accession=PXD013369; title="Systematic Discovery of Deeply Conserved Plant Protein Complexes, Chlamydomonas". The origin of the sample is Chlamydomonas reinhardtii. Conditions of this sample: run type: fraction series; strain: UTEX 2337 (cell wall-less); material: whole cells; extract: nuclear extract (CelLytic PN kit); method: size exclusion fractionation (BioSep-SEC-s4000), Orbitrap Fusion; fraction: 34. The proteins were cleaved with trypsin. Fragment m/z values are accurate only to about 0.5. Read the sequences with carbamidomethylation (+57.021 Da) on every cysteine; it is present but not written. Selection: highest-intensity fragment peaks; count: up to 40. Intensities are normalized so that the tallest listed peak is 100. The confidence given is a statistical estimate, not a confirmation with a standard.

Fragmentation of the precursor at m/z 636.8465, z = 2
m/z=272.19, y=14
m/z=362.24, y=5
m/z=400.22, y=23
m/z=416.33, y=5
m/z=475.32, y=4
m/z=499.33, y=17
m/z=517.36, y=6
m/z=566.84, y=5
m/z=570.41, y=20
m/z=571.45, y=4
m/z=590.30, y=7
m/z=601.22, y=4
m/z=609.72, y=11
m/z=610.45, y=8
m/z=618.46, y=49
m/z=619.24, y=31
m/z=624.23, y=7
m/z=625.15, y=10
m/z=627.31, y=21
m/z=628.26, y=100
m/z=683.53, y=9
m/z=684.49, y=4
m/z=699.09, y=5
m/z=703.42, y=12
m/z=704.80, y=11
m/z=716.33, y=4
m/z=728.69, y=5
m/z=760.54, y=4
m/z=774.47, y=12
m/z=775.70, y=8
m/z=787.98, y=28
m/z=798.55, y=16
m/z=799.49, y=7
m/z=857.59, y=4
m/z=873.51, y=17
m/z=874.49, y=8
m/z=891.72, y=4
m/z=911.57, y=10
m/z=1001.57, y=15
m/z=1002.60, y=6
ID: FDVLDIAVQPR
Probability correct: 99%
Modifications: none
Theoretical neutral mass: 1271.6874 Da
From protein: Fe2OG dioxygenase domain-containing protein (CHLRE_08g379950v5, A0A2K3DHZ3)
Observed mass: 1271.678 Da
Order taken from the database: F1-V3, P10-R11
Matched peaks: y2 (272.19), b3 (362.24), y3 (400.22), b4 (475.32), y4 (499.33), y5 (570.41), y5 isotope (571.45), b5 (590.30), precursor-H2O^2+ (628.26), y6 (683.53), y6 isotope (684.49), b6 (703.42), b7 (774.47), y7 (798.55), y7 isotope (799.49), b8 (873.51), b8 isotope (874.49), y8 (911.57), b9 (1001.57), b9 isotope (1002.60)